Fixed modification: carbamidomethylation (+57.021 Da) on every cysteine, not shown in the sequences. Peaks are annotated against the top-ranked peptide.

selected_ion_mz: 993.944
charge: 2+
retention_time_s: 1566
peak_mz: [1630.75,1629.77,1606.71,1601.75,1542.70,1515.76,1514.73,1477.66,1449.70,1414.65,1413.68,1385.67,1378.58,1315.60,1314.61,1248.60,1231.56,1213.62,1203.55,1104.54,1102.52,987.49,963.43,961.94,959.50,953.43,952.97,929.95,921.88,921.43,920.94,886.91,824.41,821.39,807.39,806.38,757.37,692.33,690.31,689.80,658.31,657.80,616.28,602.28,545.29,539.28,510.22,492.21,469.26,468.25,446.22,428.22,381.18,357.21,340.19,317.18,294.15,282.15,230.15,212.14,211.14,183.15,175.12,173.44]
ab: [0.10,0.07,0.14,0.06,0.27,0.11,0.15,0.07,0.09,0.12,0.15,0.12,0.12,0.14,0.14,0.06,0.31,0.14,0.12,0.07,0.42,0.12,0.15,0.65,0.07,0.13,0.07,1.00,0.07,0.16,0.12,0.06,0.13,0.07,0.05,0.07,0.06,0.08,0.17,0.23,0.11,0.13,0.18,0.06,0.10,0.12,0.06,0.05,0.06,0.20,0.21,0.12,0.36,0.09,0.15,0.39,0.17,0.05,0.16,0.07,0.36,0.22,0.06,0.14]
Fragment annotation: 294.15 -> y2; 381.18 -> y3; 510.22 -> y4; 1378.58 -> b11; 689.80 -> b11++; 1477.66 -> b12; 1606.71 -> b13; 230.15 -> y2-CH4SO; 317.18 -> y3-CH4SO; 446.22 -> y4-CH4SO; 492.21 -> y4-H2O; 545.29 -> y5-CH4SO; 961.94 -> p-CH4SO++
Hits: {"[Acetyl]-LAEQAERYDEMVESM[Oxidation]K": "30%"}
Observed mass: 1985.873 Da

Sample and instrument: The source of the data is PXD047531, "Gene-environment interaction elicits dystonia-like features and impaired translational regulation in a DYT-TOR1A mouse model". The sample material stems from Mus musculus. The study tests whether a peripheral nerve crush injury triggers dystonia-like movement in mice carrying the DYT-TOR1A knock-in mutation, compared with wild-type mice. Cortex, striatum and cerebellum from injured and naive animals were profiled by proteomics as part of a multi-omic analysis. Experimental condition: material: cerebral cortex; treatment: naive (no nerve injury); fraction: 5. Digest: trypsin. Instrument: Orbitrap Fusion (fragmentation by HCD).